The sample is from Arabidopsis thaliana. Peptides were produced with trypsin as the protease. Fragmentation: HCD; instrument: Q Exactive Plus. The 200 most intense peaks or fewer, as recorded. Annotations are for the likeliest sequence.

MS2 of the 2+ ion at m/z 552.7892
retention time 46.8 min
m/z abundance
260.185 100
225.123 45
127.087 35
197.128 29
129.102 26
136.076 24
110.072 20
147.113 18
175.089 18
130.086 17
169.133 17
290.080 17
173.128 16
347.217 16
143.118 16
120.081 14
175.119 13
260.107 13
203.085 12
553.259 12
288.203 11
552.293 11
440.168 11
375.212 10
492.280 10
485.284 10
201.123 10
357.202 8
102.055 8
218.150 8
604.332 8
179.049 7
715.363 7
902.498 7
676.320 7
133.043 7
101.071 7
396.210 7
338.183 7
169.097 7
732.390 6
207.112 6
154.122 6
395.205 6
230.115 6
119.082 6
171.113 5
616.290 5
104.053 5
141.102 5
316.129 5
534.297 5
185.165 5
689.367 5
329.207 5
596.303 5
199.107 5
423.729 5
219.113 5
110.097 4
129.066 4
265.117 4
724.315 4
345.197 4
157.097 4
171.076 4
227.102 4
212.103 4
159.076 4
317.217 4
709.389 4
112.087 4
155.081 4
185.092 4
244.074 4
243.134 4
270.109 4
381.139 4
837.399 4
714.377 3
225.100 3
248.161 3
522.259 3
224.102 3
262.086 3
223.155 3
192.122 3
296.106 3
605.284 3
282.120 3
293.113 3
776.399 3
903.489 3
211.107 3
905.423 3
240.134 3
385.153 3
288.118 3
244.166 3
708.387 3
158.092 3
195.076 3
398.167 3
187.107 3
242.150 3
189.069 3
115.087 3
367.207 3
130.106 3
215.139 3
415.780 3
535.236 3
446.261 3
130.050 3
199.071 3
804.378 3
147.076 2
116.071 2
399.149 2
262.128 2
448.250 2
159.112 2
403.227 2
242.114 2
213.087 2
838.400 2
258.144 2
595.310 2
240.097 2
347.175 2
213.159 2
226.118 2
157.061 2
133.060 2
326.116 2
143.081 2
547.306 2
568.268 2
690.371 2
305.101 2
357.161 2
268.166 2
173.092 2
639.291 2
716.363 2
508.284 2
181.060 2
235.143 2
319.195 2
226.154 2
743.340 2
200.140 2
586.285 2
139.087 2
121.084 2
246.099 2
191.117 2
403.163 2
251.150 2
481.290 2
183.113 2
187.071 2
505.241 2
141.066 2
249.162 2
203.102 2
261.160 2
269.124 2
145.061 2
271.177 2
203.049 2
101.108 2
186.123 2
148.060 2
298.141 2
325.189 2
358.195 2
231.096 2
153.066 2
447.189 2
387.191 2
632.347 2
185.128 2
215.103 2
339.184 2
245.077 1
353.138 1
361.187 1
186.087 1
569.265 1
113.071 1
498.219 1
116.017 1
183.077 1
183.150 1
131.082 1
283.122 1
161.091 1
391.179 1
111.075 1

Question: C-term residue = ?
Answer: Lysine, symbol K.

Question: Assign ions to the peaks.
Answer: 129.10 y1-H2O+, 147.11 y1+, 175.09 a2+, 130.09 y1-NH3+, 260.11 b3+, 203.09 b2+, 201.12 y2-NH3+, 102.06 immonium E, 218.15 y2+, 604.33 y6+, 715.36 y7-NH3+, 902.50 y9+, 101.07 immonium Q, 732.39 y7+, 104.05 immonium M, 317.22 y3+, 714.38 y7-H2O+, 130.11 y1-H2O+ isotope, 446.26 y4+, 547.31 y5+, 716.36 y7-NH3+ isotope, 200.14 y2-H2O+, 101.11 immonium K

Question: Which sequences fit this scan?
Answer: AMGIQGTEVAK
Match confidence: 99%

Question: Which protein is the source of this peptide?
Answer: Calcium-transporting ATPase 10, plasma membrane-type (ACA10, Q9SZR1), residues 805 to 815 (not unique: other genes encoding it, 2).

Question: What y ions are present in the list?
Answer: y1, y2, y3, y4, y5, y6, y7 and y9.

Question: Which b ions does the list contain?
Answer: b2 and b3.

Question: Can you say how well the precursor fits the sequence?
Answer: Computed m/z 552.7895, giving -0.6 ppm error.